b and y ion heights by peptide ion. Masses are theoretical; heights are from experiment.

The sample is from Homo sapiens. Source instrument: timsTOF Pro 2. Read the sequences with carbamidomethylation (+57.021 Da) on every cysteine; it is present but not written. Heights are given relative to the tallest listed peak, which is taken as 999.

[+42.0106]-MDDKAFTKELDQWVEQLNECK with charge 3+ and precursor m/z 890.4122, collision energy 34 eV
> 307.143 69 (y2)
> 532.207 357 (b4)
> 550.229 368 (y4)
> 554.753 496 (b9(2+))
> 603.244 215 (b5)
> 603.285 999 (y9(2+))
> 611.295 375 (b10(2+))
> 663.313 250 (y5)
> 667.314 284 (y10(2+))
> 668.808 482 (b11(2+))
> 732.837 489 (b12(2+))
> 750.313 302 (b6)
> 791.372 284 (y6)
> 825.877 232 (b13(2+))
> 851.360 135 (b7)
> 875.411 354 (b14(2+))
> 920.414 354 (y7)
> 939.933 302 (b15(2+))
> 979.455 451 (b8)
> 1019.483 31 (y8)
> 1060.504 399 (b17(2+))
> 1069.515 267 (y17(2+))
> 1117.525 219 (b18(2+))
> 1262.062 264 (b20(2+))
> 1333.620 219 (y10)
> 1336.609 121 (b11)

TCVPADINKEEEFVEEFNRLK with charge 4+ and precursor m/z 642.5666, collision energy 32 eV
> 262.086 746 (b2)
> 361.154 736 (b3)
> 403.730 483 (y6(2+))
> 500.250 247 (b9(2+))
> 517.785 795 (y8(2+))
> 530.341 54 (y4)
> 591.319 505 (y9(2+))
> 655.841 719 (y10(2+))
> 677.409 999 (y5)
> 757.355 494 (b7)
> 767.348 435 (b13(2+))
> 806.452 639 (y6)
> 848.931 612 (y13(2+))
> 905.952 666 (y14(2+))
> 935.495 408 (y7)
> 962.494 457 (y15(2+))
> 1020.008 446 (y16(2+))
> 1034.563 419 (y8)
> 1055.526 516 (y17(2+))
> 1076.481 328 (b18(2+))
> 1104.053 806 (y18(2+))
> 1128.535 269 (b10)
> 1181.631 247 (y9)
> 1386.621 365 (b12)
> 1533.689 322 (b13)

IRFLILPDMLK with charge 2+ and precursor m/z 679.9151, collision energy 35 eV
> 260.197 377 (y2)
> 270.192 105 (b2)
> 391.237 346 (y3)
> 417.261 87 (b3)
> 506.264 72 (y4)
> 530.345 99 (b4)
> 603.317 415 (y5)
> 643.429 530 (b5)
> 716.401 147 (y6)
> 756.513 867 (b6)
> 829.485 82 (y7)
> 853.566 82 (b7)
> 942.569 75 (y8)
> 968.593 999 (b8)
> 1089.638 118 (y9)
> 1099.633 498 (b9)
> 1212.717 316 (b10)

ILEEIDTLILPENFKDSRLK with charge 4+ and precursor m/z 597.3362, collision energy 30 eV
> 356.218 104 (b3)
> 485.261 157 (b4)
> 503.330 157 (y4)
> 568.807 178 (y9(2+))
> 598.345 223 (b5)
> 617.333 999 (y10(2+))
> 618.357 157 (y5)
> 673.875 218 (y11(2+))
> 713.372 124 (b6)
> 730.417 225 (y12(2+))
> 746.452 231 (y6)
> 786.959 285 (y13(2+))
> 814.419 141 (b7)
> 894.996 193 (y15(2+))
> 927.503 158 (b8)
> 942.504 205 (b16(2+))
> 951.538 225 (y16(2+))
> 1016.060 178 (y17(2+))
> 1233.659 101 (y10)

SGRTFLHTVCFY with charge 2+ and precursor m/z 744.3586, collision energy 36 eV
> 329.150 418 (y2)
> 489.180 287 (y3)
> 549.278 999 (b5)
> 662.362 934 (b6)
> 799.421 909 (b7)
> 826.355 696 (y6)
> 900.469 393 (b8)
> 1086.508 172 (y8)
> 1159.568 475 (b10)

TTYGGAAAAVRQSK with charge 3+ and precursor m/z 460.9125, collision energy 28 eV
> 415.746 623 (y8(2+))
> 451.264 307 (y9(2+))
> 479.775 999 (y10(2+))
> 508.286 338 (y11(2+))
> 518.305 372 (y4)
> 589.817 362 (y12(2+))
> 617.373 331 (y5)
> 640.341 224 (y13(2+))
> 688.410 324 (y6)
> 759.447 779 (y7)
> 830.484 296 (y8)
> 901.521 231 (y9)
> 958.543 145 (y10)
> 1015.564 200 (y11)

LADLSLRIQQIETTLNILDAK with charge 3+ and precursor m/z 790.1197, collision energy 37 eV
> 218.150 429 (y2)
> 300.155 985 (b3)
> 333.177 150 (y3)
> 385.232 353 (b7(2+))
> 413.239 704 (b4)
> 441.774 156 (b8(2+))
> 444.263 314 (y8(2+))
> 446.261 264 (y4)
> 494.787 351 (y9(2+))
> 500.271 228 (b5)
> 505.803 384 (b9(2+))
> 559.345 295 (y5)
> 569.833 799 (b10(2+))
> 613.356 170 (b6)
> 626.375 253 (b11(2+))
> 673.388 248 (y6)
> 679.880 242 (y12(2+))
> 690.896 392 (b12(2+))
> 741.420 392 (b13(2+))
> 743.909 164 (y13(2+))
> 769.457 250 (b7)
> 786.472 239 (y7)
> 791.944 317 (b14(2+))
> 878.502 167 (y15(2+))
> 882.541 173 (b8)
> 887.520 328 (y8)
> 935.044 234 (y16(2+))
> 962.049 306 (b17(2+))
> 978.560 676 (y17(2+))
> 988.567 999 (y9)
> 1010.599 562 (b9)
> 1035.102 506 (y18(2+))
> 1092.615 654 (y19(2+))
> 1111.623 139 (b20(2+))
> 1117.610 276 (y10)
> 1128.134 320 (y20(2+))
> 1138.658 314 (b10)
> 1230.694 442 (y11)
> 1251.742 86 (b11)
> 1358.753 131 (y12)
> 1481.832 125 (b13)

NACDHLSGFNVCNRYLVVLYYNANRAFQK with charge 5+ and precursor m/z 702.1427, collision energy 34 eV
> 493.277 134 (y4)
> 556.286 335 (y9(2+))
> 598.204 117 (b5)
> 637.817 999 (y10(2+))
> 688.280 226 (b12(2+))
> 694.359 382 (y11(2+))
> 711.288 156 (b6)
> 743.894 333 (y12(2+))
> 763.421 220 (y6)
> 793.428 247 (y13(2+))
> 798.320 88 (b7)
> 834.458 152 (y7)
> 855.341 154 (b8)
> 904.883 405 (b15(2+))
> 948.501 187 (y8)
> 961.425 220 (b16(2+))
> 1002.410 189 (b9)
> 1010.959 265 (b17(2+))
> 1060.494 273 (b18(2+))
> 1111.564 130 (y9)
> 1116.453 166 (b10)
> 1117.036 140 (b19(2+))
> 1215.521 134 (b11)
> 1274.628 158 (y10)
> 1387.712 158 (y11)
> 1486.780 53 (y12)